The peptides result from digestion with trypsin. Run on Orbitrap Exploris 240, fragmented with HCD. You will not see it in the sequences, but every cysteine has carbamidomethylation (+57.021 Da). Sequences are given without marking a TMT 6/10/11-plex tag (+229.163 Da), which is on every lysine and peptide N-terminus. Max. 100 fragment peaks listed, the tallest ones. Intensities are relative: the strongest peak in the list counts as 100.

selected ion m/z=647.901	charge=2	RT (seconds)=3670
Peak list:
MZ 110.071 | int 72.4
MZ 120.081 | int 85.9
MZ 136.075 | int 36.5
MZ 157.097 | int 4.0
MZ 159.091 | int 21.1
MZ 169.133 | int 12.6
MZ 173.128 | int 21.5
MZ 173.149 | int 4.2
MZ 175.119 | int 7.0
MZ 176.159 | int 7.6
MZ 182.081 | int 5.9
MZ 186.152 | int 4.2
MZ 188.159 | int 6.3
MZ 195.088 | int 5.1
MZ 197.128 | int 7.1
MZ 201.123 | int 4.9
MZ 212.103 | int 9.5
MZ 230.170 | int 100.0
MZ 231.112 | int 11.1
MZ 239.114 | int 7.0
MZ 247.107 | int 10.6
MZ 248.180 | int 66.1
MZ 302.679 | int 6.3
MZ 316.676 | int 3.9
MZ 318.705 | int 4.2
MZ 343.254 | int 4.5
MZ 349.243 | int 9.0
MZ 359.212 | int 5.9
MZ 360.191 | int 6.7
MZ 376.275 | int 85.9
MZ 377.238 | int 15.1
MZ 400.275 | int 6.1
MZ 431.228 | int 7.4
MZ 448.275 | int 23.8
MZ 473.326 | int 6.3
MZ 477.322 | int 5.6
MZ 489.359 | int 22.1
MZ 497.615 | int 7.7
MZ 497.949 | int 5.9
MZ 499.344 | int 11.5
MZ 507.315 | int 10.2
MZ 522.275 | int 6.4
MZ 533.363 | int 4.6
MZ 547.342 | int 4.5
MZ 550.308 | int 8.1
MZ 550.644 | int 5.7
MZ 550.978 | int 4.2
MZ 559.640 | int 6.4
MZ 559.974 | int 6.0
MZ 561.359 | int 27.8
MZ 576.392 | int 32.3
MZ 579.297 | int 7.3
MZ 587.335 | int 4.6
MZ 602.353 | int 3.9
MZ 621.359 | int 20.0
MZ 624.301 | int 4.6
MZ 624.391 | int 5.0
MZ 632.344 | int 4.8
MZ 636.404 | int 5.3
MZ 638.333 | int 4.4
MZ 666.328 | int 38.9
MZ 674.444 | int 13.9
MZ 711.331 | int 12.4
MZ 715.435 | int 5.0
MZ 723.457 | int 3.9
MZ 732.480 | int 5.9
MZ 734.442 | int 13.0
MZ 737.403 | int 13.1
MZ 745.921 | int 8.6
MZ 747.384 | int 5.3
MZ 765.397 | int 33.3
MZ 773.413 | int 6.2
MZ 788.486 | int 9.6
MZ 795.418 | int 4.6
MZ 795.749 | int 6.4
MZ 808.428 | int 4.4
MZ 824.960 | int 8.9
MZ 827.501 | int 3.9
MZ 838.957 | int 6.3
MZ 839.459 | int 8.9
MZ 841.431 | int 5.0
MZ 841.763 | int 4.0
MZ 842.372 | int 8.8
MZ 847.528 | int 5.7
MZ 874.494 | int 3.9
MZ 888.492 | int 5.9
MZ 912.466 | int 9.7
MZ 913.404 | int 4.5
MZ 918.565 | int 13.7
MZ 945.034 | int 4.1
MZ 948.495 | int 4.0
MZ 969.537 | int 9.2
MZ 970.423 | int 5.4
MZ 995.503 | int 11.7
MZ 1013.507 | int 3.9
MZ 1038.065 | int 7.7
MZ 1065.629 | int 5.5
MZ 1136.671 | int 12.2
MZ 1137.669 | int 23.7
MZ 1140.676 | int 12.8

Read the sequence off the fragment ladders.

Precursor neutral mass is 1293.787 Da (m/z 647.901, charge state 2+).

y ladder, starting at 19.018 for water plus a proton, read from the C-terminus:
y1 376.275: +357.257 = K(+229.16)
y2 507.315: +131.040 = M
y3 621.359: +114.044 = N
y4 734.442: +113.083 = L/I
y5 847.528: +113.086 = L/I
y6 918.565: +71.037 = A
Delta (MH+ - last y): 376.23 = F with the terminal +229.16

Here is the b series, read from the N-terminus and starting from a proton (1.007):
b1 377.238: +376.231 = F with the terminal +229.16
b2 448.275: +71.037 = A
b3 561.359: +113.084 = L/I
b4 674.444: +113.085 = L/I
b5 788.486: +114.042 = N
From the end of the b ladder to the whole peptide (MH+, less water): 488.30 = possibly K(+229.16) + M

Matched peptide: FALINMK. Calculated mass: 1293.788 Da. The ladders do not distinguish L from I.

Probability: 0.99
Identified fragments: 120.081 = Imm-F | 230.170 = cleaved tag | 349.243 = a(1) | 359.212 = y(4)-NH3^2 | 376.275 = y(1) | 377.238 = b(1) | 448.275 = b(2) | 507.315 = y(2) | 533.363 = a(3) | 561.359 = b(3) | 621.359 = y(3) | 674.444 = b(4) | 734.442 = y(4) | 788.486 = b(5) | 847.528 = y(5) | 918.565 = y(6)